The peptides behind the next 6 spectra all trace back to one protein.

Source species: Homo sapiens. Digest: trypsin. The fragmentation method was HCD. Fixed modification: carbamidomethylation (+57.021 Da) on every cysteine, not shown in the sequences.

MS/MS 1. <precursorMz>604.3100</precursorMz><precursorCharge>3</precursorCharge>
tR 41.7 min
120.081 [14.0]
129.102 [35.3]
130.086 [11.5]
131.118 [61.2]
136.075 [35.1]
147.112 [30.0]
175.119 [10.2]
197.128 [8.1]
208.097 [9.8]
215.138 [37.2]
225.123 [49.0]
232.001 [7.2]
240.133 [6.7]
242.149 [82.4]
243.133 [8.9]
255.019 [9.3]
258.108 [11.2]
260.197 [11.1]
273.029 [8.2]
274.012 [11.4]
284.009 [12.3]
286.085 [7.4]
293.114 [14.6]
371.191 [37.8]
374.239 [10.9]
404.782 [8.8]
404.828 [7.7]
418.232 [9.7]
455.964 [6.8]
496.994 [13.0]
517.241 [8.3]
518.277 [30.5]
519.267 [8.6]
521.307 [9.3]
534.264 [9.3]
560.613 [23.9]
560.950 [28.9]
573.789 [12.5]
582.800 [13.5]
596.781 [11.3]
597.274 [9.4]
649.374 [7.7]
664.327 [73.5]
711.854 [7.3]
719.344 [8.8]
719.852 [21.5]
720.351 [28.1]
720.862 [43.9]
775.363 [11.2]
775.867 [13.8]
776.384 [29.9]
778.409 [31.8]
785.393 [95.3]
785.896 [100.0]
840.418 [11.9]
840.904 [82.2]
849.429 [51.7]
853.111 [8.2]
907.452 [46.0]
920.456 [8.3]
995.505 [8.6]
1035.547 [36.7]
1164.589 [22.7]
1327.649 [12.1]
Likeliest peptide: IQEIYEKEEQFNIK
How sure: almost certain, 99%
Fragment assignments: {"y12²⁺+i": 785.896, "y12²⁺": 785.393, "b2": 242.149, "y13-NH3²⁺": 840.904, "y10²⁺": 664.327, "y13²⁺": 849.429, "b2-NH3": 225.123, "y7": 907.452, "y11²⁺": 720.862, "b3": 371.191, "EI-CO internal": 215.138, "y8": 1035.547, "y1-H2O": 129.102, "imm. Y": 136.075, "y6": 778.409, "y8²⁺": 518.277, "y1": 147.112, "b6": 776.384, "y9": 1164.589, "YE internal": 293.114, "imm. F": 120.081, "y9²⁺": 582.800, "y9-H2O²⁺": 573.789, "y10": 1327.649, "y13-H2O²⁺": 840.418, "y1-NH3": 130.086, "QE internal": 258.108, "y2": 260.197, "y3": 374.239, "y4": 521.307, "EI internal": 243.133, "b11²⁺": 719.344, "y5": 649.374}

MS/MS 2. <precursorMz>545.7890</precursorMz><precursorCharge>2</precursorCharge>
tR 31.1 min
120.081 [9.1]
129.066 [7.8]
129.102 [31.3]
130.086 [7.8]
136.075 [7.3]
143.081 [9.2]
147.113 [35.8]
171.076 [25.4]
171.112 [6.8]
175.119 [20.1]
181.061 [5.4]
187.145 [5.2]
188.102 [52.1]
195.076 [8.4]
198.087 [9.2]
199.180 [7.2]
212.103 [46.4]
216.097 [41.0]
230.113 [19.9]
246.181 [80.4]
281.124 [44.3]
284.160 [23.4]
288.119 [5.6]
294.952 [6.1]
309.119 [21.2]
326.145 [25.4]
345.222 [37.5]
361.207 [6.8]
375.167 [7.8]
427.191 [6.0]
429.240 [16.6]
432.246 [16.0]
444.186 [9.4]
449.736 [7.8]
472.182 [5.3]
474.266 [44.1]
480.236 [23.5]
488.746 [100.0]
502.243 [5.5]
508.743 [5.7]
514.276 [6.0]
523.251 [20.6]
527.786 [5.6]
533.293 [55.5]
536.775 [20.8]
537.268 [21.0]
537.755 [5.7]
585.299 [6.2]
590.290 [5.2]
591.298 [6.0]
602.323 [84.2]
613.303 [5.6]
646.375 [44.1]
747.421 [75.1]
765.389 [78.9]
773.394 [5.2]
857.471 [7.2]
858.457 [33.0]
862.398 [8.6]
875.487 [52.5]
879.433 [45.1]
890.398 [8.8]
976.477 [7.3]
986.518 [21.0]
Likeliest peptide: NTQTLTADVK
How sure: almost certain, 99%
Fragment assignments: {"y2": 246.181, "y7": 747.421, "y5": 533.293, "y8": 875.487, "a2": 188.102, "TQ-H2O internal": 212.103, "y6": 646.375, "b2": 216.097, "y1": 147.113, "y8-NH3": 858.457, "y1-H2O": 129.102, "b3-H2O": 326.145, "precursor-NH3²⁺": 537.268, "TQ internal": 230.113, "y8-H2O²⁺": 429.240, "y4": 432.246, "b2-H2O": 198.087, "y1-NH3": 130.086, "y8-H2O": 857.471, "y3": 361.207, "b4-H2O": 427.191, "TAD internal": 288.119}

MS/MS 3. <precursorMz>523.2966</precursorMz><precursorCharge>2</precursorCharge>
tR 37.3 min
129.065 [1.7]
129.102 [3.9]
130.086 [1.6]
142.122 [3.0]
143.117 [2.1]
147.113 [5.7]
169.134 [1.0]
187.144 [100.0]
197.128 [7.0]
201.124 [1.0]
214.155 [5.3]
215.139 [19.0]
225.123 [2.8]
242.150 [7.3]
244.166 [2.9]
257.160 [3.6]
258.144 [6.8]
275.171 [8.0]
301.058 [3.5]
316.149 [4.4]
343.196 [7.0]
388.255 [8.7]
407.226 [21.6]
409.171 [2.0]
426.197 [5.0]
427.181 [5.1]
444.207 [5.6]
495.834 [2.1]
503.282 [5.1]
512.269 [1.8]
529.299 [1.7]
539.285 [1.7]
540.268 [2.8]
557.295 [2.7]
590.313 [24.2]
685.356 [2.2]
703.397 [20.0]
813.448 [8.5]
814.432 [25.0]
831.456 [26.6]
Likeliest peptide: TIQISDIQK
How sure: almost certain, 99%
Fragment assignments: {"a2": 187.144, "y7": 831.456, "y7-NH3": 814.432, "y5": 590.313, "y7-H2O²⁺": 407.226, "y6": 703.397, "b2": 215.139, "y3": 388.255, "y7-H2O": 813.448, "y2": 275.171, "IQ internal": 242.150, "b3": 343.196, "b2-H2O": 197.128, "y2-NH3": 258.144, "y1": 147.113, "QISD internal": 444.207, "IQ-CO internal": 214.155, "y4": 503.282, "ISD internal": 316.149, "y1-H2O": 129.102, "y2-H2O": 257.160, "y1-NH3": 130.086, "IS internal": 201.124}

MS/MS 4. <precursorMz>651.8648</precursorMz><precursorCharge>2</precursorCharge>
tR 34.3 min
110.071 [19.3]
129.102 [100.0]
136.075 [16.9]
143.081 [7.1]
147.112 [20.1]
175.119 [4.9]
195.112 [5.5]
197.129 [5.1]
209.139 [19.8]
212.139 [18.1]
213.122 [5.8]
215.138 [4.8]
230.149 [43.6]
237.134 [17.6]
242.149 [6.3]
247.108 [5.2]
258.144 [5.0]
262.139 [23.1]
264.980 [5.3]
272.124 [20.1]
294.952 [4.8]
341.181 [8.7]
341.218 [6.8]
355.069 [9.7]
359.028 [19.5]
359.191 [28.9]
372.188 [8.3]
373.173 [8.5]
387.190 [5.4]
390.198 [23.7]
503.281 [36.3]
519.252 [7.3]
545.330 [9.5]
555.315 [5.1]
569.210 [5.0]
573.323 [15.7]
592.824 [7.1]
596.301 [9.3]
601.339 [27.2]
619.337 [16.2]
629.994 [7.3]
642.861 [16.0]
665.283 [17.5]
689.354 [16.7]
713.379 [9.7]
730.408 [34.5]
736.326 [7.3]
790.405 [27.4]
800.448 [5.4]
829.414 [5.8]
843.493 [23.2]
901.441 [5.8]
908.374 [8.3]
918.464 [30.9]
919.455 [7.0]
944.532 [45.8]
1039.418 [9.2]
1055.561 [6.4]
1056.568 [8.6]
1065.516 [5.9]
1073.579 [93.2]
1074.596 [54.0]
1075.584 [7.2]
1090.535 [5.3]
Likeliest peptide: TKETIQVLQDK
How sure: almost certain, 99%
Fragment assignments: {"y1-H2O": 129.102, "y9": 1073.579, "y8": 944.532, "b2": 230.149, "y4": 503.281, "y6": 730.408, "b3": 359.191, "y10²⁺": 601.339, "y3": 390.198, "y7": 843.493, "y2": 262.139, "y1": 147.112, "b2-H2O": 212.139, "precursor-H2O²⁺": 642.861, "b5": 573.323, "y6-NH3": 713.379, "a5": 545.330, "b3-H2O": 341.181, "y3-NH3": 373.173, "y3-H2O": 372.188, "y10-NH3²⁺": 592.824, "IQV internal": 341.218, "y9-H2O": 1055.561, "IQ internal": 242.149, "b2-NH3": 213.122, "b7": 800.448, "b5-H2O": 555.315, "TI-H2O internal": 197.129, "KE internal": 258.144, "TI internal": 215.138}

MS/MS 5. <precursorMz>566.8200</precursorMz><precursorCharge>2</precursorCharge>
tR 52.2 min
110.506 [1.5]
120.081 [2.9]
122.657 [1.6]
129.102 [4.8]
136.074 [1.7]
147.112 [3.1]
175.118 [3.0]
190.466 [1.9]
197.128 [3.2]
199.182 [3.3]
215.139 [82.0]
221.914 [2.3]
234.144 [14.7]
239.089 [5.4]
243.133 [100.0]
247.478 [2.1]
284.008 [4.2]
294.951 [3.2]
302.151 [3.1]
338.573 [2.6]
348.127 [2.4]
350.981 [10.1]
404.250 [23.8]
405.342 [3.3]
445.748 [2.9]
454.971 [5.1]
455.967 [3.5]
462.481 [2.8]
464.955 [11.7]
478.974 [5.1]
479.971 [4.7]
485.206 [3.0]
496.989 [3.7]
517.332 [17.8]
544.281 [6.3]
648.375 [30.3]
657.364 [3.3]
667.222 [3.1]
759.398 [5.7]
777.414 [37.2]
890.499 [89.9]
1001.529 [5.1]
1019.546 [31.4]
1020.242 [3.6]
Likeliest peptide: IEIEMLGLSK
How sure: highly likely, 90%
Fragment assignments: {"b2": 243.133, "y8": 890.499, "a2": 215.139, "y7": 777.414, "y9": 1019.546, "y6": 648.375, "y4": 404.250, "y5": 517.332, "y2": 234.144, "y7-H2O": 759.398, "y9-H2O": 1001.529, "y1-H2O": 129.102, "y1": 147.112, "MLG internal": 302.151}

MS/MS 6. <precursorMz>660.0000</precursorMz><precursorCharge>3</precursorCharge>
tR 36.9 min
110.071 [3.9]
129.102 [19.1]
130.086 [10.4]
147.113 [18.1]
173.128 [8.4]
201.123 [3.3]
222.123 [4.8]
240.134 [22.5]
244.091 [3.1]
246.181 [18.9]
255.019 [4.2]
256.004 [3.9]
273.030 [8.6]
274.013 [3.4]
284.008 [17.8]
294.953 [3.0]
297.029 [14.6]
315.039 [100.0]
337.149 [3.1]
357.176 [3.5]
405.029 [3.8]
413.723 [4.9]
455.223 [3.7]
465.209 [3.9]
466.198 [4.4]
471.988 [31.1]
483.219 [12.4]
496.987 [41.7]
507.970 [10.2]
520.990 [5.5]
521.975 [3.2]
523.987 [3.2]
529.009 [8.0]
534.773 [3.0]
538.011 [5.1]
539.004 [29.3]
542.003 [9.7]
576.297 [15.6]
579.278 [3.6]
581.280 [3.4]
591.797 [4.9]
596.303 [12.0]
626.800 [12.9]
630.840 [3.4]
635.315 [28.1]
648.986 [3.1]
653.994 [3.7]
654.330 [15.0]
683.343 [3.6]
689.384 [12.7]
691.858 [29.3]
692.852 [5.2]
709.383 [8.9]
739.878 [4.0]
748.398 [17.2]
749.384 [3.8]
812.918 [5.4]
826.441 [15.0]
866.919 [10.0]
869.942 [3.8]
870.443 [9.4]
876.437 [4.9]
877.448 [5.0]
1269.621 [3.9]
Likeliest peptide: [-17.0265]-QKNELLSNNQHLSNEVK
How sure: almost certain, 99%
Fragment assignments: {"y12²⁺": 691.858, "y11²⁺": 635.315, "b2": 240.134, "y1-H2O": 129.102, "y2": 246.181, "y1": 147.113, "y13²⁺": 748.398, "y5": 576.297, "precursor-NH3³⁺": 654.330, "y7": 826.441, "y11-NH3²⁺": 626.800, "y6": 689.384, "b4": 483.219, "b5": 596.303, "y1-NH3": 130.086, "b15²⁺": 866.919, "b6": 709.383, "LS-CO internal": 173.128, "y14²⁺": 812.918, "b12-H2O²⁺": 692.852, "y7²⁺": 413.723, "y10²⁺": 591.797, "b2-H2O": 222.123, "b4-NH3": 466.198, "y13-NH3²⁺": 739.878, "imm. H": 110.071, "b4-H2O": 465.209, "y11": 1269.621, "y15²⁺": 869.942, "precursor-H2O³⁺": 653.994, "a4": 455.223, "b5-NH3": 579.278, "y12-NH3²⁺": 683.343, "NEL internal": 357.176, "LS internal": 201.123, "b3-NH3": 337.149, "NE internal": 244.091, "y9²⁺": 534.773}

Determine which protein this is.
Centromere-associated protein E (CENPE, Q02224).